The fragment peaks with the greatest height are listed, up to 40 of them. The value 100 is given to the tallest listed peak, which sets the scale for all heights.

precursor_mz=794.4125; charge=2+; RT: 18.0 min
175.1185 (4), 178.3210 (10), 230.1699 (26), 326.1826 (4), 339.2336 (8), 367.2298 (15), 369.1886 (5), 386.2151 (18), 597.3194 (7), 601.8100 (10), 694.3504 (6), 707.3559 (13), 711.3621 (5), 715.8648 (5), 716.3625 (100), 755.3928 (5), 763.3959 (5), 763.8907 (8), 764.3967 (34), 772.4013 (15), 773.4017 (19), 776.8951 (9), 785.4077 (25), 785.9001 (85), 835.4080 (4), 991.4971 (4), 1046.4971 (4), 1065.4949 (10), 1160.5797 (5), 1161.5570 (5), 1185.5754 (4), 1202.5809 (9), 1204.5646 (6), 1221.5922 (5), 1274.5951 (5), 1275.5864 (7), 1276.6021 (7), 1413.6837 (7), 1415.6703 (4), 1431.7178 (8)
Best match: (tmt)-HTENTFSRPGGR (confident, 99%)
PTMs: a TMT 6/10/11-plex tag on the N-terminus
Calculated mass: 1586.8116 Da
Precursor error: -0.8 ppm
Cleavages seen: 6 of 11
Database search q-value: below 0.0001
From protein: Caldesmon (CALD1, Q05682)
Residues: 505-516
Protein's organism: Homo sapiens
Marked peaks: p-NH3++ at 785.90, tag ion at 230.17, p-H2O++ at 785.41, y4 at 386.22, b1 at 367.23, b11++ at 707.36, b8++ at 601.81, a1 at 339.23, b11 at 1413.68, b3 at 597.32, y11-NH3 at 1204.56, y4-NH3 at 369.19, y11 at 1221.59, b4 at 711.36, y9 at 991.50, b7 at 1046.50, y1 at 175.12, b8-NH3 at 1185.58

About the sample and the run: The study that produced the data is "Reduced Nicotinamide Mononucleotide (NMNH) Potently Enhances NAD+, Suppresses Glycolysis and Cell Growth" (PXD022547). The sample comes from Homo sapiens. The sample: material: cultured cells. Digestion: trypsin. The measurements used Orbitrap Fusion Lumos as the mass spectrometer and HCD for fragmentation.